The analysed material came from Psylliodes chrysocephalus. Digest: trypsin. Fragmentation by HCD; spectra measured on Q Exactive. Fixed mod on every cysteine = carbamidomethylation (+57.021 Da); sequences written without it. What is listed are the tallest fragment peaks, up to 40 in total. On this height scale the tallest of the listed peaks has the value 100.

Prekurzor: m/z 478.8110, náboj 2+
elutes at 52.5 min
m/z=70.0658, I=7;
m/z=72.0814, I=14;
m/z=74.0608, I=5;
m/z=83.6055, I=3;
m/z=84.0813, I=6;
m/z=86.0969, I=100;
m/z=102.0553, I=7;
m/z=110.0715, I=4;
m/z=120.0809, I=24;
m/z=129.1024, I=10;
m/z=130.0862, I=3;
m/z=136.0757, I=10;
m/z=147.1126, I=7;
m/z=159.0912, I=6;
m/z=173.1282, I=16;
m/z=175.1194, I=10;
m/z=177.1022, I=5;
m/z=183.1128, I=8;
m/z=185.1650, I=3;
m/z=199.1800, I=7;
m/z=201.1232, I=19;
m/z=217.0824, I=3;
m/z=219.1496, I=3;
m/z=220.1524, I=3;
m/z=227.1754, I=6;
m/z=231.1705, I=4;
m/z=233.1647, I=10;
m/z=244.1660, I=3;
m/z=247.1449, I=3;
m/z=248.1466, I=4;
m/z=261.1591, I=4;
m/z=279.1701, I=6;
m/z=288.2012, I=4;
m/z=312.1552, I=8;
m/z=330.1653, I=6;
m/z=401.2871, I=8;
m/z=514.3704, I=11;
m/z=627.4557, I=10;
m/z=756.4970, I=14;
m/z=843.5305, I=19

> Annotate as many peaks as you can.
y1: 175.1194
y2: 288.2012
y3: 401.2871
y4: 514.3704
y5: 627.4557
y6: 756.4970
y7: 843.5305
b2: 201.1232
b3: 330.1653
b2-H2O: 183.1128
b3-H2O: 312.1552
a2: 173.1282
internal LL-CO: 199.1800
internal SE: 217.0824
internal LL: 227.1754
immonium L/I: 86.0969
immonium E: 102.0553

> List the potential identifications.
ISELLLLR - 99%